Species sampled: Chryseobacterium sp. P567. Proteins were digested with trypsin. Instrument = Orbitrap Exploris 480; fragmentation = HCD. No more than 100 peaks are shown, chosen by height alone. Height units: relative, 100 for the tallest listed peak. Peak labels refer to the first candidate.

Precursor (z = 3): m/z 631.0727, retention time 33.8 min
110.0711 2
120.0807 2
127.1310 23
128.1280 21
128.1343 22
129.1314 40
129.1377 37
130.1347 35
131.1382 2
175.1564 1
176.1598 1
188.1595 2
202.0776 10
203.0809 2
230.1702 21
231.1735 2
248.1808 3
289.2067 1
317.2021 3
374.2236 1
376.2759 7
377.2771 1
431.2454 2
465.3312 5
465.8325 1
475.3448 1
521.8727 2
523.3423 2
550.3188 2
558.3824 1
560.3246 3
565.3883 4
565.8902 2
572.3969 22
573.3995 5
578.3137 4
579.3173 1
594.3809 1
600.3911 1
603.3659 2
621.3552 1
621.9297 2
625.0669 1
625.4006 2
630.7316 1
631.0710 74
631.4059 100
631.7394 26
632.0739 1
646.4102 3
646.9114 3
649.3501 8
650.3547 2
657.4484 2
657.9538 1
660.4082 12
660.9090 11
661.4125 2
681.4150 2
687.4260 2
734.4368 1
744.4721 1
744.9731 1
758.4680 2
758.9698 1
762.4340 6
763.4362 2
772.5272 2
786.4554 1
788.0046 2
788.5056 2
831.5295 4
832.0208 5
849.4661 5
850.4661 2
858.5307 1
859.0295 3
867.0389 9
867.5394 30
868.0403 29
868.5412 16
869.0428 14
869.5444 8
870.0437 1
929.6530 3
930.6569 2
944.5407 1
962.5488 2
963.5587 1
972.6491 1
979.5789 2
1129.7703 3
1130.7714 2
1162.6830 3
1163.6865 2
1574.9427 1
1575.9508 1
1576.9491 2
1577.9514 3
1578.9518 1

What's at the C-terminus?
Lysine, i.e. K.

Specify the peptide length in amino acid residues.
The peptide is 12 residues long.

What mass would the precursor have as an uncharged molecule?
Evaluating 3 × (m/z − 1.00728) gives 1890.196 Da.

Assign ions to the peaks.
- 120.0807: imm. F
- 127.1310: tag reporter
- 128.1280: tag reporter
- 128.1343: tag reporter
- 129.1314: tag reporter
- 129.1377: tag reporter
- 130.1347: tag reporter
- 131.1382: tag reporter
- 230.1702: cleaved tag
- 231.1735: cleaved tag 13C
- 289.2067: a1
- 317.2021: b1
- 374.2236: b2
- 376.2759: y1
- 377.2771: y1 13C
- 431.2454: b3
- 465.3312: y4²⁺
- 465.8325: y4²⁺ 13C
- 475.3448: y2
- 521.8727: y5²⁺
- 550.3188: a4
- 558.3824: int. SIK[TMT6plex]
- 565.3883: y6²⁺
- 565.8902: y6²⁺ 13C
- 572.3969: y3
- 573.3995: y3 13C
- 578.3137: b4
- 579.3173: b4 13C
- 621.3552: a5
- 621.9297: y7²⁺
- 625.0669: p-H2O³⁺
- 625.4006: p-NH3³⁺
- 631.0710: p³⁺
- 631.4059: p³⁺ 13C
- 631.7394: p³⁺ 13C2
- 632.0739: p³⁺ 13C3
- 649.3501: b5
- 650.3547: b5 13C
- 657.4484: y8²⁺
- 657.9538: y8²⁺ 13C
- 660.4082: b9²⁺
- 660.9090: b9²⁺ 13C
- 661.4125: b9²⁺ 13C2
- 734.4368: a6
- 758.4680: b11²⁺
- 758.9698: b11²⁺ 13C
- 762.4340: b6
- 763.4362: b6 13C
- 788.0046: y11²⁺
- 788.5056: y11²⁺ 13C
- 849.4661: b7
- 850.4661: b7 13C
- 929.6530: y4
- 930.6569: y4 13C
- 944.5407: b8-H2O
- 962.5488: b8
- 963.5587: b8 13C
- 1129.7703: y6
- 1130.7714: y6 13C

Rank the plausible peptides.
[TMT6plex]-SGGFAISIK[TMT6plex]PVK[TMT6plex]
Probability correct: 99%

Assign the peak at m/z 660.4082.
You are looking at b9²⁺ at m/z 660.4082, which corresponds to the first 9 residues (SGGFAISIK), charge 2+.

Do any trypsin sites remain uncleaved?
Zero.

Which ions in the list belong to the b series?
b1, b2, b3, b4, b5, b6, b7, b8, b9 and b11.

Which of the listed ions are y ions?
y1, y2, y3, y4, y5, y6, y7, y8 and y11.